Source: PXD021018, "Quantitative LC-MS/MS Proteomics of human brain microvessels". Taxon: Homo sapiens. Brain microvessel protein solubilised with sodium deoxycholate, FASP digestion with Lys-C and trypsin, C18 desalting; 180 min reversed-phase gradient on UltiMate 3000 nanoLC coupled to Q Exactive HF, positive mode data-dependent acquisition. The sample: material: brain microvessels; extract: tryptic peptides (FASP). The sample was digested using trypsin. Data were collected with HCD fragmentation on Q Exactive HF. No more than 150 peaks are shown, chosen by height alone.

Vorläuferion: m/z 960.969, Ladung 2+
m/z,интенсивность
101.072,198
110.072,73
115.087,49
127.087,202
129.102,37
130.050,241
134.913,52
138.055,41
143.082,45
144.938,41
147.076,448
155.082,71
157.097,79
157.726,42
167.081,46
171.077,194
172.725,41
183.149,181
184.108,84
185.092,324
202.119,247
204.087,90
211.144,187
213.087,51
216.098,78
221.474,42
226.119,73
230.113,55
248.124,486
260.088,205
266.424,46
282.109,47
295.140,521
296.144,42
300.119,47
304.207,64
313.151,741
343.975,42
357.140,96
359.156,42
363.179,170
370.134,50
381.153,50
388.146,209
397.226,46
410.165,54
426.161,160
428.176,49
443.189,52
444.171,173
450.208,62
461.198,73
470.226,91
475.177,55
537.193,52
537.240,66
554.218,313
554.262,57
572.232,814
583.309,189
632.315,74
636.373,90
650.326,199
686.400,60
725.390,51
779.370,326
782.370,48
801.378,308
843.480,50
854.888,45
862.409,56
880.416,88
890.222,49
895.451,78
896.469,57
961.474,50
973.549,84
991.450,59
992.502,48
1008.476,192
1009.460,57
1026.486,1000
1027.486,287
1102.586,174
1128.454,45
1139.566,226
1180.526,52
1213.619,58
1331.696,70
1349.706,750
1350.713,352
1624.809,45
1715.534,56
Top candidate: SGDPSQPLLPQHSSLETQ
Probability: 99%
Other candidates: none close
Modifications: none
Elemental formula: C81H129N23O31
Theoretical neutral mass: 1919.9225 Da
Bond coverage: 10 of 17
Taxon: Homo sapiens
Neutral mass: 1919.923 Da
Specificity: one end was not made by the enzyme
Annotated peaks: Q immonium at 101.072, H immonium at 110.072, y1-NH3 at 130.050, y1 at 147.076, internal PS-CO at 157.097, internal PS-H2O at 167.081, internal PL-CO at 183.149, internal PS at 185.092, internal PL at 211.144, internal DP at 213.087, internal SQ at 216.098, internal QP at 226.119, y2-H2O at 230.113, y2 at 248.124, b3 at 260.088, internal DPS-H2O at 282.109, internal PSQ-H2O at 295.140, internal PSQ-H2O isotope at 296.144, internal DPS at 300.119, internal PSQ at 313.151, b4 at 357.140, y3-H2O at 359.156, internal PQH at 363.179, b5-H2O at 426.161, internal DPSQ at 428.176, b5 at 444.171, internal PQHS at 450.208, internal PQHSS at 537.240, b6-H2O at 554.218, b6 at 572.232, internal PSQPLL at 636.373, internal PQHSSL at 650.326, internal PLLPQH at 686.400, b8 at 782.370, y7 at 801.378, b9 at 895.451, b10 at 992.502, y9-H2O at 1008.476, y9-NH3 at 1009.460, y9 at 1026.486, y9 isotope at 1027.486, y10 at 1139.566, y12-H2O at 1331.696, y12 at 1349.706, y12 isotope at 1350.713